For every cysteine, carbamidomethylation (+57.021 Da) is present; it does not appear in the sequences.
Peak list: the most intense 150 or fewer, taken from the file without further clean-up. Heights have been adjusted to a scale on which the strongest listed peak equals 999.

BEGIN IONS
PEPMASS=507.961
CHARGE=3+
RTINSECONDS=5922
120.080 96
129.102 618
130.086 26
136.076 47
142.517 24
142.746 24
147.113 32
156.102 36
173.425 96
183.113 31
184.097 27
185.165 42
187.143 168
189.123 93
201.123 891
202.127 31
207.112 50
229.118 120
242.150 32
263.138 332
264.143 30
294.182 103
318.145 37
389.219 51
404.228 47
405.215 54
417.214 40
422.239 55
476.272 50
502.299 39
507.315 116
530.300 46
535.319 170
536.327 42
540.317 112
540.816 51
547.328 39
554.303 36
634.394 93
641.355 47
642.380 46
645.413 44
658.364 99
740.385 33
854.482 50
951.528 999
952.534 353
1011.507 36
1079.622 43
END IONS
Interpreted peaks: 120.080: immonium F | 129.102: y1-H2O | 130.086: y1-NH3 | 136.076: immonium Y | 147.113: y1 | 201.123: a2 | 202.127: a2 isotope | 229.118: b2 | 242.150: int LQ | 263.138: int YV | 264.143: int YV isotope | 294.182: y2 | 318.145: int PGY | 389.219: int LQF | 404.228: y3-H2O | 405.215: y3-NH3 | 417.214: int PGYV | 422.239: y3 | 476.272: y8^2 | 530.300: int PGYVL | 535.319: y4 | 536.327: y4 isotope | 540.317: y9^2 | 540.816: y9^2 isotope | 634.394: y5 | 854.482: y7 | 951.528: y8 | 952.534: y8 isotope | 1079.622: y9
Proposed sequence: DLTLKPGYVLQFK 99%
Modifications: none | Monoisotopic mass: 1520.8603 Da | Share of listed intensity explained: 81% | Backbone bonds with an ion: 9 of 12 | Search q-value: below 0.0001 | Organism: Homo sapiens | Neutral mass: 1520.861 Da | Order not fixed by the main ion series: D1-L2, T3-L4, G7-Y8

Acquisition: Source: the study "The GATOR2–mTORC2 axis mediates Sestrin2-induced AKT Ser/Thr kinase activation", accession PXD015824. Sample from Homo sapiens. The sample: strain: HepG2; material: cell lysate; extract: anti-Flag pull-down; time: 24 h after adenovirus. Peptides were produced with trypsin as the protease. The peptide ions were fragmented by HCD; the mass spectrometer was Orbitrap Fusion.